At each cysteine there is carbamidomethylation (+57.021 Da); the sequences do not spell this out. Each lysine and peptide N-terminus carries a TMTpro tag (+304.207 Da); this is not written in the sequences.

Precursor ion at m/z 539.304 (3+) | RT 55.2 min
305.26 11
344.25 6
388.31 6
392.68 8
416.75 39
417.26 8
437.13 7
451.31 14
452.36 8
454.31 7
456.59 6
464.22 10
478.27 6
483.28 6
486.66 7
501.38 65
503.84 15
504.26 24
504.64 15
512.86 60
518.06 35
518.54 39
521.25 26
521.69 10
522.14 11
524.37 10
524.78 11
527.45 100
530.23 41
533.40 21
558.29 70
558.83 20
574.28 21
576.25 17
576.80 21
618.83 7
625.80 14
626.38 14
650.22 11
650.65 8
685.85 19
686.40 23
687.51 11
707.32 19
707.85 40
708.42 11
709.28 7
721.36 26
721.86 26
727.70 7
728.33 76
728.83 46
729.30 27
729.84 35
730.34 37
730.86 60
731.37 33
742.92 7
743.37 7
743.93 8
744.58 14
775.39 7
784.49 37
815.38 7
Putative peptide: GWQRPADLAAAR 0.99
Mods: only the fixed ones
Chemical formula: C65[13C]7H115N21[15N]2O19
Calculated monoisotopic mass: 1614.8915 Da
Intensity explained: 23%
From protein: Phosphodiesterase (KY5_5653, A0A291QG54)
Species: Streptomyces formicae
Observed mass: 1614.890 Da
Residues the ladder does not order: G1-R4, A6-D7
Annotated peaks:
| m/z | ion |
|---|---|
| 388.31 | y(4) |
| 501.38 | y(5) |
| 344.25 | y(7)^2 |
| 784.49 | y(8) |
| 392.68 | y(8)^2 |
| 416.75 | b(4)^2 |
| 558.29 | b(7)^2 |
| 650.22 | b(9)^2 |
| 685.85 | b(10)^2 |
| 721.86 | b(11)^2 |
| 483.28 | y(5)-H2O |
| 815.38 | b(4)-NH3 |
| 533.40 | p-H2O^3 |

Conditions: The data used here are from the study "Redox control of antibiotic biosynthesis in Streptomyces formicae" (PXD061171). Origin (species): Streptomyces formicae. Experimental condition: material: whole-cell biomass; medium: SFM agar; time: 5 days growth. The digestion used trypsin. MS2 spectra: CID, acquired on Orbitrap Eclipse. Fragment tolerance: 0.5 m/z.